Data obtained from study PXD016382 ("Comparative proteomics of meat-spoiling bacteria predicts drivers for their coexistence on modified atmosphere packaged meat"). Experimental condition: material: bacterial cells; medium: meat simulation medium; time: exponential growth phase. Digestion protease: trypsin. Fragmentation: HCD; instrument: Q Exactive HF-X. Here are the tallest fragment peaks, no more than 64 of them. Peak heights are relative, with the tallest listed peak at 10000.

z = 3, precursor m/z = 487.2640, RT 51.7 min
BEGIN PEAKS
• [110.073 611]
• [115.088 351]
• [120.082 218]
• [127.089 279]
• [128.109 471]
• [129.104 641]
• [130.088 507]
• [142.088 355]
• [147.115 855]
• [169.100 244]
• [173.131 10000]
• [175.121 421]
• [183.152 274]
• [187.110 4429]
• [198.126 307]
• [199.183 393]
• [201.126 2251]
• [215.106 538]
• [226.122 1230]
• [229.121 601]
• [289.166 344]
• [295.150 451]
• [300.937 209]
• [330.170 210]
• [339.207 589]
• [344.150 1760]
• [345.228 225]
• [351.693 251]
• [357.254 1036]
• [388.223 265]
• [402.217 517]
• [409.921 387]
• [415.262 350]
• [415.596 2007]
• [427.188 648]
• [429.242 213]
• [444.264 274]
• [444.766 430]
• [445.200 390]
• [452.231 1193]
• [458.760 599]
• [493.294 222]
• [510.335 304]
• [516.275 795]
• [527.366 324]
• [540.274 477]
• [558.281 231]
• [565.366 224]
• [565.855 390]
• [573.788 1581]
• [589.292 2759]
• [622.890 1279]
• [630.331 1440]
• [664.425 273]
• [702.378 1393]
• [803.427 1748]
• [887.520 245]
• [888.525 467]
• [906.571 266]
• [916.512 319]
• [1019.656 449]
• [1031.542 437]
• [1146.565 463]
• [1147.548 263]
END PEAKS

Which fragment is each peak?
y1 (175.121) | y2 (289.166) | y3 (452.231) | y4 (589.292) | y4^2+ (295.150) | y5 (702.378) | y5^2+ (351.693) | y6 (803.427) | y6^2+ (402.217) | y7 (916.512) | y7^2+ (458.760) | y8 (1031.542) | y8^2+ (516.275) | y9 (1146.565) | y9^2+ (573.788) | y10^2+ (630.331) | b2 (201.126) | b4 (429.242) | a2 (173.131) | internal ID (229.121) | internal DLT (330.170) | internal IDD (344.150) | internal DDLT (445.200) | immonium H (110.073)

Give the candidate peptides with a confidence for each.
  SIIDDLTIHYNR - confident, 99%

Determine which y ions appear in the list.
y1, y2, y3, y4, y5, y6, y7, y8, y9 and y10.